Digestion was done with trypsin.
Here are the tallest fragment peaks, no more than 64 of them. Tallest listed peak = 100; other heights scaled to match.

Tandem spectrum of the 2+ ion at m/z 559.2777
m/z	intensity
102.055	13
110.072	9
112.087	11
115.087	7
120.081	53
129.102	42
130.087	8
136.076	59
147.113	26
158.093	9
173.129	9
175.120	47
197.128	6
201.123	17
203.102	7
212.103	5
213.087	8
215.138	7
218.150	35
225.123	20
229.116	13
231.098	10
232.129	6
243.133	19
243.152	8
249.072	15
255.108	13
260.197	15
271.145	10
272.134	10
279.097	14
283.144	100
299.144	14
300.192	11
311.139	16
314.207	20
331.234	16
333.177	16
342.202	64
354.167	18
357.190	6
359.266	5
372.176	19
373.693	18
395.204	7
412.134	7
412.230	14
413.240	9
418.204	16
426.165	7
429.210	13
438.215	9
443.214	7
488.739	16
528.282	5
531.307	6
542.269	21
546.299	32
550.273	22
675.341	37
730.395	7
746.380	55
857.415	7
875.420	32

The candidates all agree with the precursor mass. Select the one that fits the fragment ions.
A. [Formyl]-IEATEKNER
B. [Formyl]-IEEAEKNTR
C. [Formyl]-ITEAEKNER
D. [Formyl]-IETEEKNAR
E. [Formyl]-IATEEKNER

[Formyl]-ITEAEKNER, candidate C. Looking at matched b and y ions, we get 6 for A, 2 for B, 12 for C, 5 for D and 6 for E.

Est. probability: 0.90
Peak annotations: 175.120: y1; 418.204: y3; 546.299: y4; 675.341: y5; 746.380: y6; 373.693: y6^2; 875.420: y7; 438.215: y7^2; 488.739: y8^2; 243.133: b2; 372.176: b3; 443.214: b4; 158.093: y1-NH3; 857.415: y7-H2O; 429.210: y7-H2O^2; 225.123: b2-H2O; 354.167: b3-H2O; 215.138: a2; 550.273: precursor-H2O^2; 102.055: imm(E); 112.087: imm(R-NH3)